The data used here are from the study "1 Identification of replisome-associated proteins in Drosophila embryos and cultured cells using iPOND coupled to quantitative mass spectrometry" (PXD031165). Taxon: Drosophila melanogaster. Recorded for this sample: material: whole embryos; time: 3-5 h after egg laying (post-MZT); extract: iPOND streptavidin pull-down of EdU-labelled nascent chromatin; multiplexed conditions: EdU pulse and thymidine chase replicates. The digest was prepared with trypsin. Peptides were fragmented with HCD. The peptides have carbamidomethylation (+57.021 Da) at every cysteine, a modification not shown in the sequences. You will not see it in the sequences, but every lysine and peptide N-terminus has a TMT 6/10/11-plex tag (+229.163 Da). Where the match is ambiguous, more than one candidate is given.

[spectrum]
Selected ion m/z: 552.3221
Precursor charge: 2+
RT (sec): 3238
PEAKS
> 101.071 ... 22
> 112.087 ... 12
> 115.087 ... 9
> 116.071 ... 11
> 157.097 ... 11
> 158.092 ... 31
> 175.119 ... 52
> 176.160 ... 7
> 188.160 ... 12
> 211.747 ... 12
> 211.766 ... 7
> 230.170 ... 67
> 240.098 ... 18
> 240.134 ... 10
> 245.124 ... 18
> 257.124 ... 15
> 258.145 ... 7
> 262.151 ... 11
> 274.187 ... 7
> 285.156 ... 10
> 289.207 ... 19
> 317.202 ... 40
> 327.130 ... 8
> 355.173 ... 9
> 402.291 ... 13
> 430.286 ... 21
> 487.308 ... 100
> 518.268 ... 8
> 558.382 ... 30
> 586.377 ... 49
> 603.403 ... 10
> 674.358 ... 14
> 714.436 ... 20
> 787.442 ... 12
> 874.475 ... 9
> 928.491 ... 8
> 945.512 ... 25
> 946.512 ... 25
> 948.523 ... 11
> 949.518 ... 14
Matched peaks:
y1 +R	175.119
y2 +S	262.151
y4 +QQ	518.268
y6 +GV	674.358
y7 +I	787.442
b1 +S	317.202
b2 +I	430.286
b3 +G	487.308
b4 +V	586.377
b5 +Q	714.436
y1-NH3	158.092
y2-NH3	245.124
a1	289.207
a2	402.291
a4	558.382
int(GV)	157.097
int(QQ)	257.124
int(GVQ)	285.156
imm. Q	101.071
imm. R-NH3	112.087
whole tag	230.170
Sequence: SIGVQQSR (prob. 99%)
Modified residues: only the fixed ones
Calculated monoisotopic mass: 1102.6298 Da
Intensity explained: 72%
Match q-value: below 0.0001
Protein match: Cyclin-dependent kinases regulatory subunit (Cks30A, Q24152)
Species: Drosophila melanogaster
Measured neutral mass: 1102.630 Da